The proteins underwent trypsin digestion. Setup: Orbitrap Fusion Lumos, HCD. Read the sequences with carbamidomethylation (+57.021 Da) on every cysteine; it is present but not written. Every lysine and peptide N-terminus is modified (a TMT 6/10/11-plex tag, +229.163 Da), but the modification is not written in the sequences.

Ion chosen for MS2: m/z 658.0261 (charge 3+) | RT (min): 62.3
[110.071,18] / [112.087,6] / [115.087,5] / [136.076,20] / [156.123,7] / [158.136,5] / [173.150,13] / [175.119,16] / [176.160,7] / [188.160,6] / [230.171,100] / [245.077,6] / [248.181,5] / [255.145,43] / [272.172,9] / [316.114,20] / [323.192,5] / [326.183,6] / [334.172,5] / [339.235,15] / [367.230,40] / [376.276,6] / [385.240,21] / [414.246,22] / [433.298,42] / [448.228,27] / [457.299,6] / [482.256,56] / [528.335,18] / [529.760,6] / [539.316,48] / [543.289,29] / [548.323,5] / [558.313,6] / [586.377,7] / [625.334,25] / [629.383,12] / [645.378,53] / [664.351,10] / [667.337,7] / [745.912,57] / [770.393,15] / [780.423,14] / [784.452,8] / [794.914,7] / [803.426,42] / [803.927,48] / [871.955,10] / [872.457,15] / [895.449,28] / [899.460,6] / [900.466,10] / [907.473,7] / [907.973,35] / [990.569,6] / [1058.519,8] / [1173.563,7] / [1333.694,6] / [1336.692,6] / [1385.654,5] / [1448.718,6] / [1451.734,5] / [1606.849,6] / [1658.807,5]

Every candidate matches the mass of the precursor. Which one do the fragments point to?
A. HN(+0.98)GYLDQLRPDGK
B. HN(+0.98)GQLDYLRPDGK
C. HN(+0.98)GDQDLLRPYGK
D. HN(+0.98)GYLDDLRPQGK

The answer is HN(+0.98)GQLDYLRPDGK, option B. How many b and y ions does each candidate match? 13 for A, 19 for B, 7 for C and 7 for D.

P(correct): 99%
Ion assignments: [(110.071, "imm(H)"), (112.087, "imm(R-NH3)"), (136.076, "imm(Y)"), (230.171, "tag ion"), (323.192, "y4^2"), (334.172, "b4^2"), (339.235, "a1"), (367.230, "b1"), (376.276, "y1"), (433.298, "y2"), (448.228, "b6^2"), (482.256, "b2"), (529.760, "b7^2"), (539.316, "y7^2"), (548.323, "y3"), (645.378, "y4"), (664.351, "b9^2"), (667.337, "b4"), (745.912, "y11^2"), (770.393, "b11^2"), (780.423, "b5"), (784.452, "y5-NH3"), (794.914, "y12-NH3^2"), (803.426, "y12^2"), (803.927, "y12^2 13C"), (895.449, "b6"), (1058.519, "b7")]